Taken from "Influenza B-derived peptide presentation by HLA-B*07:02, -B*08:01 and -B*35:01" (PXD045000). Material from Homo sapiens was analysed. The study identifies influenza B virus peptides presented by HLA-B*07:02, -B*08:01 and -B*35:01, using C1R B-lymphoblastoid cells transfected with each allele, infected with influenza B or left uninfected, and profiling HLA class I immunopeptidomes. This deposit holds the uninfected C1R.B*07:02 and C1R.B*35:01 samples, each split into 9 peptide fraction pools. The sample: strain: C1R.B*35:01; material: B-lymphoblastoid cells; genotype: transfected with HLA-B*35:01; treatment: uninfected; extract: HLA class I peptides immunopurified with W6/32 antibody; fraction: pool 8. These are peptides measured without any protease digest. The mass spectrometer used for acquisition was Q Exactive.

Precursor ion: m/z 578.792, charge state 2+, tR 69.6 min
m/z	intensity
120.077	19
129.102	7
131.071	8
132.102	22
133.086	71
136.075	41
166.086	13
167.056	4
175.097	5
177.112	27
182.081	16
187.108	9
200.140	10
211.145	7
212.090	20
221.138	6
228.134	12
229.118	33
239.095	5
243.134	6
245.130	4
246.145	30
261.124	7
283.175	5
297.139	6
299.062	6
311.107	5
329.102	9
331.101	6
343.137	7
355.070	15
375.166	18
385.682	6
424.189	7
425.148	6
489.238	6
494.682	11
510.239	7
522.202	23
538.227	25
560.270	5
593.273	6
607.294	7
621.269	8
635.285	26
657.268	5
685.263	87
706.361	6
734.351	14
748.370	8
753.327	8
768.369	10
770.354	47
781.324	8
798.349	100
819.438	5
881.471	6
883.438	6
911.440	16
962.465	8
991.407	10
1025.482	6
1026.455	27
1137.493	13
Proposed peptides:
- YPNYM[+15.9949]IINL	98%
Molecular formula: C54H81N11O15S
Intensity explained: 56%
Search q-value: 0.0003
Protein match: dTDP-D-glucose 4,6-dehydratase (TGDS, O95455)
Position in protein: 41-49
Precursor neutral mass: 1155.569 Da
Order not shown by the fragments: Y1-P2
Fragment assignments: {"132.102": "y_1", "136.075": "immonium Y", "228.134": "y_2-H2O", "229.118": "y_2-NH3", "246.145": "y_2", "261.124": "b_2", "375.166": "b_3", "424.189": "internal YM[+15.9949]I", "425.148": "internal NYM[+15.9949]", "522.202": "internal PNYM[+15.9949]", "538.227": "b_4", "621.269": "b_5-CH4SO", "635.285": "internal PNYM[+15.9949]I", "657.268": "a_5", "685.263": "b_5", "734.351": "b_6-CH4SO", "748.370": "internal PNYM[+15.9949]II", "770.354": "a_6", "781.324": "b_6-NH3", "798.349": "b_6", "883.438": "a_7", "911.440": "b_7", "1025.482": "b_8"}